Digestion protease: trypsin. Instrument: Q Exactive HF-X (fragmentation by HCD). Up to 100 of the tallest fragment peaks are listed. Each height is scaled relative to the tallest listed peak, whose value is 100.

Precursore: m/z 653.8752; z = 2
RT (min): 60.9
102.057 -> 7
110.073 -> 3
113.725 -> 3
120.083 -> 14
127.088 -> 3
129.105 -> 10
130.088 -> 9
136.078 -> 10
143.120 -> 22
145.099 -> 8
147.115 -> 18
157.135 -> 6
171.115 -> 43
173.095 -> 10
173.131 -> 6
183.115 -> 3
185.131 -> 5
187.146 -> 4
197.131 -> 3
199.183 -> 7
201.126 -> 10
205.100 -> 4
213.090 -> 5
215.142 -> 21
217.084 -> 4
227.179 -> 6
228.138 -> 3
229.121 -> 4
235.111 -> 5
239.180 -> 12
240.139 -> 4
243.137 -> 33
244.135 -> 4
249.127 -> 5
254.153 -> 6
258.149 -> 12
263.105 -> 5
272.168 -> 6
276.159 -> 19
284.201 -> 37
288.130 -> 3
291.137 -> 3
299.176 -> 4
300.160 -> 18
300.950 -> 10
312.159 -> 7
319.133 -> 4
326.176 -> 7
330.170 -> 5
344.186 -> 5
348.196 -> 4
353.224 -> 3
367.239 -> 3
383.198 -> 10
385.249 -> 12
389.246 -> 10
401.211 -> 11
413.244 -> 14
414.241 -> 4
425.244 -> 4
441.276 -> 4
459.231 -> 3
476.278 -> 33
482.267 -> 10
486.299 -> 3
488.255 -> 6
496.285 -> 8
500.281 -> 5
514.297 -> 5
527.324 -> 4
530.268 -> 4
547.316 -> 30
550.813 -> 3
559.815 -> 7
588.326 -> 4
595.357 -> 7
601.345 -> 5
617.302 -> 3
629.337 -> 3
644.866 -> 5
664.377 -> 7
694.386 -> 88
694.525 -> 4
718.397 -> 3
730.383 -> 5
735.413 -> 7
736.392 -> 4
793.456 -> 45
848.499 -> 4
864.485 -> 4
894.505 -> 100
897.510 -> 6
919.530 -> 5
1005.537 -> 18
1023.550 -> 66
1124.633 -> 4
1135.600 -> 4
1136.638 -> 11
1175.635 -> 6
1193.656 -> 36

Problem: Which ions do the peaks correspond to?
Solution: y1 at 147.115 | y2 at 276.159 | y3 at 389.246 | y4 at 476.278 | y5 at 547.316 | y6 at 694.386 | y7 at 793.456 | y8 at 894.505 | y9 at 1023.550 | y10 at 1136.638 | y11 at 1193.656 | b2 at 171.115 | b3 at 284.201 | b4 at 413.244 | b5 at 514.297 | y1-H2O at 129.105 | y1-NH3 at 130.088 | y2-H2O at 258.149 | y9-H2O at 1005.537 | y10-H2O++ at 559.815 | y11-H2O++ at 588.326 | b5-H2O at 496.285 | b6-H2O at 595.357 | a2 at 143.120 | a4 at 385.249 | a5 at 486.299 | p-H2O++ at 644.866 | TV-CO internal at 173.131 | TV-H2O internal at 183.115 | TV internal at 201.126 | LE-CO internal at 215.142 | LE internal at 243.137 | GLE internal at 300.160 | ETV-H2O internal at 312.159 | LET-H2O internal at 326.176 | ETV internal at 330.170 | LET internal at 344.186 | TVF internal at 348.196 | GLET internal at 401.211 | imm. E at 102.057 | imm. F at 120.083

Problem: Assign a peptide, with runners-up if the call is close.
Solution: LGLETVFASIEK
ID confidence: 99%